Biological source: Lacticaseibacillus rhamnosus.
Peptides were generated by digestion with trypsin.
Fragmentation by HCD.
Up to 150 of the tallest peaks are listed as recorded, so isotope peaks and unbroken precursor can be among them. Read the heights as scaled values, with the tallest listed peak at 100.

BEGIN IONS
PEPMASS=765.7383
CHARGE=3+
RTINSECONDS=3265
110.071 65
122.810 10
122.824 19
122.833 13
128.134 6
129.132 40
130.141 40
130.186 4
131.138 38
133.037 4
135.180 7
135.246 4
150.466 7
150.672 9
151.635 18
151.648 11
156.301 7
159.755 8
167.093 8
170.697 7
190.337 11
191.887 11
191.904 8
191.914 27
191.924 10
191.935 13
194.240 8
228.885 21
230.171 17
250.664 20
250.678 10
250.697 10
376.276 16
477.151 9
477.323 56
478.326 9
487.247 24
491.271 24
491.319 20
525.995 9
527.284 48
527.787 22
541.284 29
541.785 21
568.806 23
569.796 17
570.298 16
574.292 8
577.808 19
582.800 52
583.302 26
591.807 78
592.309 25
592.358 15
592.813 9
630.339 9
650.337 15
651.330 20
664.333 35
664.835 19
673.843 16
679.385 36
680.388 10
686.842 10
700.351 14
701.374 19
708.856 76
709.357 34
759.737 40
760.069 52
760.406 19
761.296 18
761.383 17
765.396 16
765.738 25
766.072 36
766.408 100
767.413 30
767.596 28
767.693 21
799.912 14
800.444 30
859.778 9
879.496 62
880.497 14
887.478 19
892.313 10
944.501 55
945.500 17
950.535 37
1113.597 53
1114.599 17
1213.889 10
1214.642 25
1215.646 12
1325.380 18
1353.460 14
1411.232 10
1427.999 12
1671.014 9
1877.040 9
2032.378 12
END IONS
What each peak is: 376.276 is y(1) +K[+229.1629], 477.323 is y(2) +T, 679.385 is y(4) +SD, 879.496 is y(6) +LS, 950.535 is y(7) +A, 1113.597 is y(8) +Y, 1214.642 is y(9) +T, 630.339 is b(4), 701.374 is b(5) +A, 800.444 is b(6) +V, 887.478 is b(7) +S, 944.501 is b(8) +G, 541.284 is b(9)²⁺ +H, 591.807 is b(10)²⁺ +T, 708.856 is b(12)²⁺ +YA, 582.800 is b(10)-H2O²⁺, 664.333 is b(11)-H2O²⁺, 700.351 is b(12)-NH3²⁺, 799.912 is b(14)-H2O²⁺, 759.737 is p-H2O³⁺, 765.738 is p³⁺, 110.071 is imm. H, 230.171 is cleaved tag, 128.134 is reporter ion, 129.132 is reporter ion, 130.141 is reporter ion, 131.138 is reporter ion, 478.326 is y(2) 13C, 541.785 is b(9)²⁺ 13C, 583.302 is b(10)-H2O²⁺ 13C, 592.309 is b(10)²⁺ 13C, 592.813 is b(10)²⁺ 13C2, 664.835 is b(11)-H2O²⁺ 13C, 680.388 is y(4) 13C, 709.357 is b(12)²⁺ 13C, 760.069 is p-H2O³⁺ 13C, 760.406 is p-H2O³⁺ 13C2, 766.072 is p³⁺ 13C, 880.497 is y(6) 13C, 945.500 is b(8) 13C, 1114.599 is y(8) 13C, 1215.646 is y(9) 13C
Peptide call: [+229.1629]-QTGNAVSGHTYALSSDTK[+229.1629] 99%
PTMs: a TMT 6/10/11-plex tag on the N-terminus and a TMT 6/10/11-plex tag on K18
Formula: C92[13C]8H161N25[15N]2O34
Calculated mass: 2294.1908 Da
Bonds covered: 12 of 17
Measured neutral mass: 2294.193 Da